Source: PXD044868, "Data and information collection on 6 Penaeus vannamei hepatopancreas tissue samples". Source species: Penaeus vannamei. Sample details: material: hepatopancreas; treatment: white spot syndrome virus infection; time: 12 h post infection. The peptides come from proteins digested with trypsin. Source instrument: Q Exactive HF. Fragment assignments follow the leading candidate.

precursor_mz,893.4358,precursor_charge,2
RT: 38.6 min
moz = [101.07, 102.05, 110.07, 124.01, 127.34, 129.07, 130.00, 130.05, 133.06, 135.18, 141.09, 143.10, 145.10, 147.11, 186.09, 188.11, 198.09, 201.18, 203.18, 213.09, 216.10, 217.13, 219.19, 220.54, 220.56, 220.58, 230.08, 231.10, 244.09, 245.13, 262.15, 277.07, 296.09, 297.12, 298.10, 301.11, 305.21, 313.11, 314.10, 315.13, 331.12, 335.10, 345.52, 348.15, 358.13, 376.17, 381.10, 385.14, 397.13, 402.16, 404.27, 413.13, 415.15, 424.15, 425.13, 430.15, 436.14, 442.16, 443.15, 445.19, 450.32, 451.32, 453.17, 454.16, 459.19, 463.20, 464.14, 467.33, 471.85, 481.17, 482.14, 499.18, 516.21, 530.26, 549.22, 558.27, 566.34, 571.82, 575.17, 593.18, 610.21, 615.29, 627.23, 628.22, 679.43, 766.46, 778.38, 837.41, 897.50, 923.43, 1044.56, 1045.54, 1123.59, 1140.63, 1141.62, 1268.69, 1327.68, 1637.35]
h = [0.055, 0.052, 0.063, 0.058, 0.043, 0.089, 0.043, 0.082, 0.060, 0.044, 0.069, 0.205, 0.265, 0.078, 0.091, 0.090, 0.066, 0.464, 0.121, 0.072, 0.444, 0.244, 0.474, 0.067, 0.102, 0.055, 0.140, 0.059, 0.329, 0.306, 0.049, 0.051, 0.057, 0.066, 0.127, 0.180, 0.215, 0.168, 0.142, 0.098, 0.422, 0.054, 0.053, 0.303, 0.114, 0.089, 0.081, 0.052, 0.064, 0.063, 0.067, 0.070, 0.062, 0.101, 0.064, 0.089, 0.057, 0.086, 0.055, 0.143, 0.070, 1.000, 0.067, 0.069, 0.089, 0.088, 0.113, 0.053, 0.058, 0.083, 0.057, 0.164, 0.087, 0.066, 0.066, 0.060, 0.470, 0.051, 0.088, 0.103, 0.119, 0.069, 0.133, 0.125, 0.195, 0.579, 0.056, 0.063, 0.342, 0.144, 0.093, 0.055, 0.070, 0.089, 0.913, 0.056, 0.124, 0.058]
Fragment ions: 451.32 (y1+), 566.34 (y2+), 679.43 (y3+), 766.46 (y4+), 897.50 (y5+), 1044.56 (y6+), 1141.62 (y7+), 1327.68 (y9+), 216.10 (b2+), 331.12 (b3+), 459.19 (b4+), 516.21 (b5+), 1123.59 (y7-H2O+), 198.09 (b2-H2O+), 313.11 (b3-H2O+), 314.10 (b3-NH3+), 442.16 (b4-NH3+), 499.18 (b5-NH3+), 627.23 (b6-H2O+), 628.22 (b6-NH3+), 186.09 (internal QG), 217.13 (internal PF-CO), 230.08 (internal ND), 244.09 (internal DQ), 245.13 (internal PF), 297.12 (internal QGE-H2O), 301.11 (internal DQG), 315.13 (internal QGE), 358.13 (internal NDQ), 376.17 (internal PFM), 430.15 (internal DQGE), 463.20 (internal PFMS), 101.07 (imm(Q)), 102.05 (imm(E)), 305.21 (whole tag)
Likeliest peptide: TNDQGEPFMSIDK(+304.21) - very high, 99%
Modified residues: an iTRAQ 8-plex tag on K13; Theoretical neutral mass: 1784.8558 Da; Precursor error: +0.7 ppm; Intensity explained: 57%; Species: Penaeus vannamei; Neutral mass: 1784.857 Da; Residues whose order the peaks leave open: T1-N2